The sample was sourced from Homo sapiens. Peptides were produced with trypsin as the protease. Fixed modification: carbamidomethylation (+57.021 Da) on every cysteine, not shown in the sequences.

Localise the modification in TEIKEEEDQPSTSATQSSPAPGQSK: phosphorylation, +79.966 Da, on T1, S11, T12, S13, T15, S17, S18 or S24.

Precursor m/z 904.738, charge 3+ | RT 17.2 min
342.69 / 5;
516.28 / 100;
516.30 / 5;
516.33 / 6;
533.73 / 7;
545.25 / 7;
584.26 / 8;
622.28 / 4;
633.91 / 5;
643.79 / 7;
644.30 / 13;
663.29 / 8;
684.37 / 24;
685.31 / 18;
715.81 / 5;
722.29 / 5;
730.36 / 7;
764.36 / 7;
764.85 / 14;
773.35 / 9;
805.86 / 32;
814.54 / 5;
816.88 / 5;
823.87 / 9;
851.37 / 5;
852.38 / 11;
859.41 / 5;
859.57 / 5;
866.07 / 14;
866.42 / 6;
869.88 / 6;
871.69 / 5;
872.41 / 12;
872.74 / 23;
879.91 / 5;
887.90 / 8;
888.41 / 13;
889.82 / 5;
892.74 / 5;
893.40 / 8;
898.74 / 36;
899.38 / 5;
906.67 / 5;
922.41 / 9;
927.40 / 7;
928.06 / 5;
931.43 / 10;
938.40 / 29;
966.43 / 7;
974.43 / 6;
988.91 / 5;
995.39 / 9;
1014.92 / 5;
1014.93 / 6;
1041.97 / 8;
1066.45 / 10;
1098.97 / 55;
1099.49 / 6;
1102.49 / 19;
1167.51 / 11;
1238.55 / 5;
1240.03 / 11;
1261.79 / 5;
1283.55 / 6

Assigned site S18: TEIKEEEDQPSTSATQSS(+79.97)PAPGQSK. What is seen for y8 at 851.37 and b17++ at 931.43 fits S18 and does not fit S17. The ion evidence from b17++ at 931.43, y9 at 938.40 and y10 at 1066.45 matches a modified S18 and not a modification on T15. S18 fits b17++ at 931.43, y9 at 938.40 and y11 at 1167.51; the alternative, S13, fails to.

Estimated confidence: very likely
Annotated peaks:
- y5, 516.28
- y7, 684.37
- y7++, 342.69
- y8, 851.37
- y9, 938.40
- y10, 1066.45
- y10++, 533.73
- y11, 1167.51
- y11++, 584.26
- y12, 1238.55
- y13++, 663.29
- y16++, 805.86
- y17++, 869.88
- y18++, 927.40
- b6, 730.36
- b7, 859.41
- b8, 974.43
- b9, 1102.49
- b11++, 643.79
- b14++, 773.35
- b15++, 823.87
- b16++, 887.90
- b17++, 931.43
- b18++, 1014.92
- b20++, 1098.97
- b23++, 1240.03
- b24++, 1283.55
- b12-H2O++, 685.31
- b14-H2O++, 764.36
- b14-NH3++, 764.85
- b17-H2O++, 922.41
- p-H2O+++, 898.74